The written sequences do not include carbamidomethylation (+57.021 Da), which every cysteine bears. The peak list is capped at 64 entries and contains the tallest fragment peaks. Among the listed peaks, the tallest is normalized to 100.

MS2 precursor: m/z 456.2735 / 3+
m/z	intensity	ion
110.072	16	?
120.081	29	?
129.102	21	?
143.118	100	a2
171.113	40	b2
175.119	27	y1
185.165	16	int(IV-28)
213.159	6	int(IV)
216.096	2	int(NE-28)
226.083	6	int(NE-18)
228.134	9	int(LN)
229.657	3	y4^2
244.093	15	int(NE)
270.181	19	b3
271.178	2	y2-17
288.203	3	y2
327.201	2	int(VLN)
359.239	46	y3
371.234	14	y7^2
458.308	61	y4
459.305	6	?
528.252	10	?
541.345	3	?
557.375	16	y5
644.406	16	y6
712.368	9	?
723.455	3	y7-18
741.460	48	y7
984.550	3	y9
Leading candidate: GIVLNEPSVVAIR
ID confidence: firm, 99%
Close rivals: none found
Modified residues: none
Chemical formula: C61H107N17O18
Intensity explained: 83%
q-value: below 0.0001
Organism: Pseudomonas putida
Precursor neutral mass: 1365.799 Da

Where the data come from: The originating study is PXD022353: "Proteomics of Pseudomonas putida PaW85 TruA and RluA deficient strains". This one is from Pseudomonas putida KT2440. Sample details: strain: PaW85 (KT2440 isogenic); material: whole cells; genotype: wild type; medium: M9 glucose + casamino acids; time: mid-log phase. Proteins were subjected to digestion with trypsin. Tandem mass spectra were obtained on LTQ Orbitrap XL.